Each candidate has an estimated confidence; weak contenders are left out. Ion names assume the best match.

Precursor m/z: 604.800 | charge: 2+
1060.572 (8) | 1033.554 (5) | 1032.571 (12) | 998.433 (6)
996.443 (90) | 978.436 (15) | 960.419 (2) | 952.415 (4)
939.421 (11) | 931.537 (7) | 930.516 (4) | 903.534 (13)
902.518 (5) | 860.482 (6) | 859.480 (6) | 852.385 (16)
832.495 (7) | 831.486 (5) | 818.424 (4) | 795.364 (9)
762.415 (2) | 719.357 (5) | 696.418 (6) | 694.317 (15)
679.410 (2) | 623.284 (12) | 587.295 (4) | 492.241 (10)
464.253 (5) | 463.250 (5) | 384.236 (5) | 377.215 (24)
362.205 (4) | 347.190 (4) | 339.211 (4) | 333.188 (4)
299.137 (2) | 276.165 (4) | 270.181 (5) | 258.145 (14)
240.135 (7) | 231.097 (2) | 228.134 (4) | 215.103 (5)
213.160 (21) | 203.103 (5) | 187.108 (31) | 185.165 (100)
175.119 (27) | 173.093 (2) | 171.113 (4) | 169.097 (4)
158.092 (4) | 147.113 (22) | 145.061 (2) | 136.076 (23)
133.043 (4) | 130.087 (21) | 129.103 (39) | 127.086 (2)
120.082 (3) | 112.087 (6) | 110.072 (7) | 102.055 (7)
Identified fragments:
y1 +R: 175.119
y2 +T: 276.165
y3 +T: 377.215
y4 +D: 492.241
y5 +M: 623.284
y6 +A: 694.317
y7 +T: 795.364
y8 +G: 852.385
y9 +S: 939.421
y10 +G: 996.443
b2 +VI: 213.160
b3 +G: 270.181
y1-NH3: 158.092
y10-H2O: 978.436
a2: 185.165
internal GS: 145.061
internal IG: 171.113
internal TA: 173.093
internal TT: 203.103
internal IGS-H2O: 240.135
internal IGS: 258.145
imm R-NH3: 112.087
Potential peptides:
* VIGSGTAMDTTR - very strong, 99%
Chemical formula: C48H85N15O19S
Theoretical neutral mass: 1207.5867 Da
Intensity explained: 56%
Protein match: L-lactate dehydrogenase (tca-17, Q7SES6)
Taxon: Neurospora crassa
Neutral mass: 1207.585 Da
Residues the ladder does not order: V1-I2

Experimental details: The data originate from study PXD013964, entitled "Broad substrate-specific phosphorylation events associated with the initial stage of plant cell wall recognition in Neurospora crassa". The sample was prepared from Neurospora crassa. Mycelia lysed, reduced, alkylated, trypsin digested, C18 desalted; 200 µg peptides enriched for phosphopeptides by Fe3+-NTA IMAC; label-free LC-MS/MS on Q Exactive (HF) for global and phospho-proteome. Sample details: strain: FGSC 2489; genotype: wild type; medium: Vogel's salts, pre-grown on 2% sucrose; treatment: D-galacturonic acid + L-rhamnose; dose: 1 mM each; time: 2 minute. The digesting enzyme was trypsin.